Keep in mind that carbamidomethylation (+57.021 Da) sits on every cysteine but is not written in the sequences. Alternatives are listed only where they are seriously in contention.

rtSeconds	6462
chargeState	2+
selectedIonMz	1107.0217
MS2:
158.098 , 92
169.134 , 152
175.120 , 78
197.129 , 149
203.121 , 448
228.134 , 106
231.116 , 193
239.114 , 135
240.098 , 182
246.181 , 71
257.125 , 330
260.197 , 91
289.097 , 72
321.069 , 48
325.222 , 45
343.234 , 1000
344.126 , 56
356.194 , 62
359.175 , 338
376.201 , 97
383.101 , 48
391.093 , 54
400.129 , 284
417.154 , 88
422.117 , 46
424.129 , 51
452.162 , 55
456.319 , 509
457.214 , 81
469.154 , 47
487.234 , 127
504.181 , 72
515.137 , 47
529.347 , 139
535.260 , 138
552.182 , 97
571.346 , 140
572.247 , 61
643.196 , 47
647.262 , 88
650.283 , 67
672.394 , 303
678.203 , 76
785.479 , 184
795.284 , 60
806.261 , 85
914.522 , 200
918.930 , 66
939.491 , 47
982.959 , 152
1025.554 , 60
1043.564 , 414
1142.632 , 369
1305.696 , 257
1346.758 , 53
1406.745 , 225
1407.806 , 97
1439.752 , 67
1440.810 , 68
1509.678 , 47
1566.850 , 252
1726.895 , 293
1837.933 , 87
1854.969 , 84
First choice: MVQQCCTYVEEITDLPVK
Chance of being right: 99%
Other candidates: nothing close
Calculated monoisotopic mass: 2212.0214 Da
Mass error: +3.4 ppm
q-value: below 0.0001
Species: Mus musculus
Residues whose order the peaks leave open: M1-V2, V17-K18
Fragment matches: 169.134 = internal PV-CO | 197.129 = internal PV | 203.121 = a2 | 228.134 = internal VQ | 231.116 = b2 | 246.181 = y2 | 257.125 = internal QQ | 289.097 = internal QC | 321.069 = internal CC | 325.222 = y3-H2O | 343.234 = y3 | 356.194 = internal VQQ | 359.175 = b3 | 417.154 = internal QQC | 422.117 = internal CCT | 456.319 = y4 | 487.234 = b4 | 571.346 = y5 | 647.262 = b5 | 672.394 = y6 | 785.479 = y7 | 914.522 = y8 | 918.930 = y15-H2O(2+) | 982.959 = y16-H2O(2+) | 1025.554 = y9-H2O | 1043.564 = y9 | 1142.632 = y10 | 1305.696 = y11 | 1406.745 = y12

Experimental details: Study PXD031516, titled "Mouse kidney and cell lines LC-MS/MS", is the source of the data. The origin of the sample is Mus musculus. The sample: genotype: wild type. Enzymatic digestion was performed using trypsin. Peptide fragmentation: HCD.